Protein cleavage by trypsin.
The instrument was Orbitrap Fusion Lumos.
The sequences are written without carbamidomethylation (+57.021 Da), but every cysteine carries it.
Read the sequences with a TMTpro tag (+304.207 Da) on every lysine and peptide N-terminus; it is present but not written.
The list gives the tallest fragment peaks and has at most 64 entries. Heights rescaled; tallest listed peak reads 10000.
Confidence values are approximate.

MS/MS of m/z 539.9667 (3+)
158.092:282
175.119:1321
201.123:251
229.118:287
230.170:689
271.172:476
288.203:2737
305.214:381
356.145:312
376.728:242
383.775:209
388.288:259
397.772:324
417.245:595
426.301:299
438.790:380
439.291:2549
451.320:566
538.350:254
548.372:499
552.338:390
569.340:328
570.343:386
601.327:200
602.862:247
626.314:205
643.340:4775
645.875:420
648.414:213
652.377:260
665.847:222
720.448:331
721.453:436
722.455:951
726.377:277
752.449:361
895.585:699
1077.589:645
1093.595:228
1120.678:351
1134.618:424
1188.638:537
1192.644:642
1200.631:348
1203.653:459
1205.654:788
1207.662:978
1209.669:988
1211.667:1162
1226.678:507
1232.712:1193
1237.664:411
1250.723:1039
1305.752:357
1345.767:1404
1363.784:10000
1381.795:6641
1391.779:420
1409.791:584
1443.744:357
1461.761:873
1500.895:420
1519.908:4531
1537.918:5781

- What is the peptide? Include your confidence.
  1. GKT[Phospho]PEEIR - very strong

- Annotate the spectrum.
  - y1, 175.119
- y2, 288.203
- y3, 417.245
- y5, 643.340
- b2(2+), 397.772
- b5(2+), 601.327
- b6(2+), 665.847
- y1-NH3, 158.092
- y5-NH3, 626.314
- y6-H3PO4, 726.377
- b3-H3PO4(2+), 439.291
- b5-H3PO4(2+), 552.338
- b6-H3PO4, 1232.712
- int. PEE, 356.145
- intact tag, 305.214

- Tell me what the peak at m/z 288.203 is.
  mz=288.203; ion=y2; description=the last 2 residues (IR), charge 1+

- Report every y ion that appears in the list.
  y1, y2, y3 and y5.

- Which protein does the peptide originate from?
  S-phase kinase-associated protein 1 (Skp1, Q9WTX5), residues 129 to 136.